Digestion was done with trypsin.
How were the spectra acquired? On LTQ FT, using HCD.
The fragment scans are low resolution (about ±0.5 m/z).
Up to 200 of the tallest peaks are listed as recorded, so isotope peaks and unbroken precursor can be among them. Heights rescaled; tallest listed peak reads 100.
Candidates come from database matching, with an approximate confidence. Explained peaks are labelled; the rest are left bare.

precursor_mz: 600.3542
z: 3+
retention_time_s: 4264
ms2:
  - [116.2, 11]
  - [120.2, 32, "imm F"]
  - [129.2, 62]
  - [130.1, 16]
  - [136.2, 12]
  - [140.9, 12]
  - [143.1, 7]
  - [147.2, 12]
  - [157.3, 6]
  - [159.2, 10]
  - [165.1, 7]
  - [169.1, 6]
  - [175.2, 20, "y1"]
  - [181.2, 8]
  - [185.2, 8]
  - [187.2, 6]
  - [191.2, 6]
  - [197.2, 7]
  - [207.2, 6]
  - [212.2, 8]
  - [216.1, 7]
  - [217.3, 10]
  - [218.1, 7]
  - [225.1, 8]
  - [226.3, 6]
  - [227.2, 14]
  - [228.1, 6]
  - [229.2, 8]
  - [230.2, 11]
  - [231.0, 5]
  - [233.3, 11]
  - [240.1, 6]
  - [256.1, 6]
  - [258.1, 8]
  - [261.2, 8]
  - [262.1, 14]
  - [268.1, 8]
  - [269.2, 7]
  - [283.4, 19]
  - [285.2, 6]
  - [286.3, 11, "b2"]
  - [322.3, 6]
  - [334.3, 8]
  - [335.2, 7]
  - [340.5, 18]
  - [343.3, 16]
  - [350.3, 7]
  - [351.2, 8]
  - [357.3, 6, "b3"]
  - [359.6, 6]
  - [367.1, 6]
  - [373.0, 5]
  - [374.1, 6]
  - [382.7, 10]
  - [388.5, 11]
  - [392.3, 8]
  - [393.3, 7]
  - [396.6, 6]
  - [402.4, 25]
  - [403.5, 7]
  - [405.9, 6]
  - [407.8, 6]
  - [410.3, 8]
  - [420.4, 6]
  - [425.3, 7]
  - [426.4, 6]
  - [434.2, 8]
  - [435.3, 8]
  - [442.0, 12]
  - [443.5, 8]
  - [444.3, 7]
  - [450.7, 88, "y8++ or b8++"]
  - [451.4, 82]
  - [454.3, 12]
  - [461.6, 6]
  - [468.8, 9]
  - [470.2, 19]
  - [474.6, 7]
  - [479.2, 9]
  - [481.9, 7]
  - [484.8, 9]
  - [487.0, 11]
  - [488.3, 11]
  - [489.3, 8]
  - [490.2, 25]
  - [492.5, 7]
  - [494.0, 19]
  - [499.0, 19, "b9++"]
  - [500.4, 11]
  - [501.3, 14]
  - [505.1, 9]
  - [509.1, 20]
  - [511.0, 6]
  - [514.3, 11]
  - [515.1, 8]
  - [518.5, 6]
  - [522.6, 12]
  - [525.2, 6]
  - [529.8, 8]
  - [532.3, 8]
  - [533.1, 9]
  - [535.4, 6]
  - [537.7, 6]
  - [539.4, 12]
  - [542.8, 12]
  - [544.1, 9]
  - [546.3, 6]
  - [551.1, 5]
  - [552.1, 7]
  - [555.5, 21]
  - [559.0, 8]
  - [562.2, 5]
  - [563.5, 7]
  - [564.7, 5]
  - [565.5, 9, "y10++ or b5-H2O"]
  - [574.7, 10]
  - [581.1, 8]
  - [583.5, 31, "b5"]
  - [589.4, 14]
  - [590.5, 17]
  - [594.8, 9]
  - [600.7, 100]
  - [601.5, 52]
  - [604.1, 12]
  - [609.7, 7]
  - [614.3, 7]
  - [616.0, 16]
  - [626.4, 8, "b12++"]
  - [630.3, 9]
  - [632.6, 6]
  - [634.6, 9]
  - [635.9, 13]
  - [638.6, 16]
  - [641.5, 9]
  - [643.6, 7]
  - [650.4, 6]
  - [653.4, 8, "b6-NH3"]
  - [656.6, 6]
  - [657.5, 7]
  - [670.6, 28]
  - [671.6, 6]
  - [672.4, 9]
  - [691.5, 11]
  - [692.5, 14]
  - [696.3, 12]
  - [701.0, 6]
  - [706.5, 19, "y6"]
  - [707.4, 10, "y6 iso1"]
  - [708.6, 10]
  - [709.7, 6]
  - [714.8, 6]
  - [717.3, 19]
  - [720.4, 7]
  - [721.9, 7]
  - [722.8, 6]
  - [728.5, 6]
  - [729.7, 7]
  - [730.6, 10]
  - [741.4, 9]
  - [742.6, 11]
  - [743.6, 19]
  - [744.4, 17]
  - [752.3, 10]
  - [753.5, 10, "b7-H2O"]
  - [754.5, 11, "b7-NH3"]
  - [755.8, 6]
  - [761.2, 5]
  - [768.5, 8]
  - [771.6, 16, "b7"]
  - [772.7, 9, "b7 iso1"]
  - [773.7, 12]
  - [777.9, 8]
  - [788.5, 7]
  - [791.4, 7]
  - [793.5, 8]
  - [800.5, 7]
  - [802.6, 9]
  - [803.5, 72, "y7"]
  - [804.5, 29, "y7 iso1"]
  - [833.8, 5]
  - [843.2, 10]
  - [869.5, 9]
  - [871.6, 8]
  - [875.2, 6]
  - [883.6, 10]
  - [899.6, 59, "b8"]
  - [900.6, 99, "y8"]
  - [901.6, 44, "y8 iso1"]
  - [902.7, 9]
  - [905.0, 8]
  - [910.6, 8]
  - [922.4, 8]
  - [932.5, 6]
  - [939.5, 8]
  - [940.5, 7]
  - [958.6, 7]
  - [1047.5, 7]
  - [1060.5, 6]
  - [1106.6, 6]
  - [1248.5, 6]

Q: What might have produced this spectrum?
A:
- ERAILSTKPPGTFLLR (high, 99%)